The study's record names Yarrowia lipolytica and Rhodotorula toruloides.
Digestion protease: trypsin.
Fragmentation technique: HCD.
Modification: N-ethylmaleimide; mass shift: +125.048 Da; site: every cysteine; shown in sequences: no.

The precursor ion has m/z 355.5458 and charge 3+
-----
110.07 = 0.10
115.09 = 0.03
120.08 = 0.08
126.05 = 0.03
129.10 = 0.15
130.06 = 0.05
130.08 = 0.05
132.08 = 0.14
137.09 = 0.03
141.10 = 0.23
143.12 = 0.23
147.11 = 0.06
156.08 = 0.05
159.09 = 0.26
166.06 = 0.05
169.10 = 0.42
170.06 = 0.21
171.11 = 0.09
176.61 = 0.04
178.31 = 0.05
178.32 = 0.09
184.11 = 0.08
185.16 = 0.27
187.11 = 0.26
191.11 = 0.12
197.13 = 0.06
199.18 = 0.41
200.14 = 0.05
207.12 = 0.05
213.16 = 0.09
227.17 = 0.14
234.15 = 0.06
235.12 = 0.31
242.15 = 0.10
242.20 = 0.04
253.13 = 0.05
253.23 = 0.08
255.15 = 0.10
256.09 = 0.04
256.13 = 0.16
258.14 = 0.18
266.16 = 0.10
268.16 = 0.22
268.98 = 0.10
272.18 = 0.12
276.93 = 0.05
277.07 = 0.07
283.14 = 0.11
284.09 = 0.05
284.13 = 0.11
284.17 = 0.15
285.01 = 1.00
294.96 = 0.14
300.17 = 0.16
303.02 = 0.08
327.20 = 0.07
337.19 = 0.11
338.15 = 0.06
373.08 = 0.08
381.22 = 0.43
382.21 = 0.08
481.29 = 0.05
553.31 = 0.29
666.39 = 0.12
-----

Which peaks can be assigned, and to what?
147.11 -> y1, 284.17 -> y2, 381.22 -> y3, 191.11 -> y3²⁺, 553.31 -> y5, 666.39 -> y6, 300.17 -> b2, 129.10 -> y1-H2O, 130.08 -> y1-NH3, 266.16 -> y2-H2O, 272.18 -> a2, 110.07 -> immonium H, 159.09 -> immonium W

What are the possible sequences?
WLVITAPHK
Conf.: 99%

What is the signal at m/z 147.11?
The signal at m/z 147.11 is annotated y1: the last residue (K), charge 1+.

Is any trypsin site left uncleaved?
No, none.

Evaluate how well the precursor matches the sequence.
The calculated value is m/z 355.5466, and the resulting error is -2.1 ppm.

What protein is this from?
DUF7923 domain-containing protein (FGENESH: predicted gene_2.144, A0A0K3C5Z2, Rhodotorula toruloides), residues 240 to 248 (not unique: other genes encoding it, 1).